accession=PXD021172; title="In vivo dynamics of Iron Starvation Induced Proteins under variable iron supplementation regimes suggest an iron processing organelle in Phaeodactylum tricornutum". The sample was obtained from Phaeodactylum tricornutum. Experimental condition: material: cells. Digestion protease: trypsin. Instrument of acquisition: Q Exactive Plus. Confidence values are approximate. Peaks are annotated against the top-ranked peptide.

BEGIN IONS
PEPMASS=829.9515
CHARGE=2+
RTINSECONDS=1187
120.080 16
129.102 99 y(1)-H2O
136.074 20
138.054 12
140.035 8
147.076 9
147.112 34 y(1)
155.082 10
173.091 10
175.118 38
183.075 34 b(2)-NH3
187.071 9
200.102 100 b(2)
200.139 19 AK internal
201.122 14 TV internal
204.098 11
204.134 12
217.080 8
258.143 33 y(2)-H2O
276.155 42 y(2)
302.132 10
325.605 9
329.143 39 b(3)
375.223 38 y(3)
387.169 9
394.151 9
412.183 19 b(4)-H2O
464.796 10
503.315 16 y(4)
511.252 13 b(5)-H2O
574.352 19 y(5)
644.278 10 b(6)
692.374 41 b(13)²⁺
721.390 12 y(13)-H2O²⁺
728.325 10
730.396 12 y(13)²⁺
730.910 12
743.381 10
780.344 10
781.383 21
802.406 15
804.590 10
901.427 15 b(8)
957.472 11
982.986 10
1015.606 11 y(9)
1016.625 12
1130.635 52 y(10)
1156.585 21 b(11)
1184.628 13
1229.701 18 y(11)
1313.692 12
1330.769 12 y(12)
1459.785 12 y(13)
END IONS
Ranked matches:
- AQETVDKEAIAKVEK, probability 0.99
Mods: none; Chemical formula: C71H123N19O26; Theoretical neutral mass: 1657.8887 Da; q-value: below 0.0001; Source protein: Uncharacterized protein (PTTT1_LOCUS1265, A0A8J9X013); Location: 156-170; Taxon: Phaeodactylum tricornutum